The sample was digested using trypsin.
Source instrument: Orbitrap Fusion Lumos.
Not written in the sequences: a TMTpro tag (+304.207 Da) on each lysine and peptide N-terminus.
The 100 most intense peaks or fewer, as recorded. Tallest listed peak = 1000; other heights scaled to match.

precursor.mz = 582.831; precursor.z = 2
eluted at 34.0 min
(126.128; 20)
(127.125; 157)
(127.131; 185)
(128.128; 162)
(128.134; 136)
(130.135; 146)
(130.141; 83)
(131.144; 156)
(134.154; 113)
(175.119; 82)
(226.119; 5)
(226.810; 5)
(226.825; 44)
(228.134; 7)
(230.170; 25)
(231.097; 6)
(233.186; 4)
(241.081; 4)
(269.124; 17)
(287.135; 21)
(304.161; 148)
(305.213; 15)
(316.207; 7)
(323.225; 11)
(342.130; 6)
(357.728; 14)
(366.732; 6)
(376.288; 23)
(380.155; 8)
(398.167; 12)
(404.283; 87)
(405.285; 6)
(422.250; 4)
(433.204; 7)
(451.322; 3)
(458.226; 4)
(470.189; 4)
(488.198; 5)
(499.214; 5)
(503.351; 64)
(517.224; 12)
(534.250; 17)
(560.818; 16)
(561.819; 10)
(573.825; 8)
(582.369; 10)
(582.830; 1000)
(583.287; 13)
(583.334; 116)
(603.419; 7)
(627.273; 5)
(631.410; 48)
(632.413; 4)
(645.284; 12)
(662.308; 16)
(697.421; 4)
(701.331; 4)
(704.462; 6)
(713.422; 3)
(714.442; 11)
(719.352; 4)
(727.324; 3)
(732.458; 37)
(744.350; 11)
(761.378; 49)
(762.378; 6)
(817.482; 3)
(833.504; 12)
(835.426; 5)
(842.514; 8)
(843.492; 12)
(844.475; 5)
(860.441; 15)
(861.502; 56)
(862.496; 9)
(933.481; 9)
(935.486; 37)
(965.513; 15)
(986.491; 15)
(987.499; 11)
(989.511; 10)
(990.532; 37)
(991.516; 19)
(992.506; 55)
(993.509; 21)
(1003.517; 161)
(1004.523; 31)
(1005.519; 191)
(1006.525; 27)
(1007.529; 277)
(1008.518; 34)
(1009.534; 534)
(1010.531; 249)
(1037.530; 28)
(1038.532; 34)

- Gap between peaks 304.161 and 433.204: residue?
  The residue matching the gap of 129.043 is glutamate (E), residue mass 129.043.

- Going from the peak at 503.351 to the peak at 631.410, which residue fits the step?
  Peak-to-peak difference 128.059; matches glutamine (Q), residue mass 128.059.

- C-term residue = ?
  That is arginine (R).

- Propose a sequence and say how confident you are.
  VVQTEER
Assignment confidence: firm, 99%

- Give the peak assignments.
  * 126.128 = tag reporter
* 127.125 = tag reporter
* 127.131 = tag reporter
* 128.128 = tag reporter
* 128.134 = tag reporter
* 130.135 = tag reporter
* 130.141 = tag reporter
* 131.144 = tag reporter
* 134.154 = tag reporter
* 175.119 = y(1)
* 287.135 = y(2)-NH3
* 304.161 = y(2)
* 305.213 = tag ion
* 376.288 = a(1)
* 404.283 = b(1)
* 405.285 = b(1) isotope
* 433.204 = y(3)
* 458.226 = internal VQTE
* 488.198 = internal QTEE
* 503.351 = b(2)
* 517.224 = y(4)-NH3
* 534.250 = y(4)
* 573.825 = precursor-H2O++
* 582.830 = precursor++
* 583.334 = precursor++ isotope
* 603.419 = a(3)
* 631.410 = b(3)
* 632.413 = b(3) isotope
* 645.284 = y(5)-NH3
* 662.308 = y(5)
* 704.462 = a(4)
* 714.442 = b(4)-H2O
* 732.458 = b(4)
* 744.350 = y(6)-NH3
* 761.378 = y(6)
* 762.378 = y(6) isotope
* 833.504 = a(5)
* 843.492 = b(5)-H2O
* 844.475 = b(5)-NH3
* 861.502 = b(5)

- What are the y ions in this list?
  y1, y2, y3, y4, y5 and y6.

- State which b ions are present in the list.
  b1, b2, b3, b4 and b5.